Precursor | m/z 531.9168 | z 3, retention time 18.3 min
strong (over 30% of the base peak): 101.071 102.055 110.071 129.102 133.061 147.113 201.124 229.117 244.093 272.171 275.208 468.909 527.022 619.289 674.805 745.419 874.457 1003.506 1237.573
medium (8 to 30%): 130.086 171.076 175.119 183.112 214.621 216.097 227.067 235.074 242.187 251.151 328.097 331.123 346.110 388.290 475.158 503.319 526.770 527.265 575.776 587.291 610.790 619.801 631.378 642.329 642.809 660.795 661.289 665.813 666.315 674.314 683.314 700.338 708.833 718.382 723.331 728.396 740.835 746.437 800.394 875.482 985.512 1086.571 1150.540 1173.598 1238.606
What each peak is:
m/z 147.113: y1
m/z 275.208: y2
m/z 388.290: y3
m/z 503.319: y4
m/z 631.378: y5
m/z 745.419: y6
m/z 874.457: y7
m/z 1003.506: y8
m/z 1150.540: y9
m/z 575.776: y9^2+
m/z 1237.573: y10
m/z 619.289: y10^2+
m/z 683.314: y11^2+
m/z 740.835: y12^2+
m/z 229.117: b2
m/z 129.102: y1-H2O
m/z 130.086: y1-NH3
m/z 728.396: y6-NH3
m/z 587.291: y10-CH4SO^2+
m/z 674.314: y11-H2O^2+
m/z 674.805: y11-NH3^2+
m/z 708.833: y12-CH4SO^2+
m/z 201.124: a2
m/z 216.097: QS internal
m/z 235.074: SM[+15.9949] internal
m/z 242.187: LK internal
m/z 244.093: DQ internal
m/z 331.123: DQS internal
m/z 101.071: immonium Q
m/z 102.055: immonium E
Rank 1: LDQSM[+15.9949]EENQDLKK (confidence 0.99)
Modified residues: oxidation on M5; Molecular formula: C64H108N18O27S; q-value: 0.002; Order not fixed by the main ion series: none

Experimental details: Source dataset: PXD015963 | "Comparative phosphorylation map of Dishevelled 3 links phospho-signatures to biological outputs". The sample material stems from Homo sapiens. Experimental condition: strain: HEK293T; material: cells, anti-FLAG immunoprecipitate (DVL3 gel band); genotype: FLAG-DVL3 overexpression; treatment: CK2α co-expression; extract: TiO2 phosphopeptide enrichment. Digest: trypsin. Spectra were recorded on LTQ Orbitrap Elite using HCD fragmentation.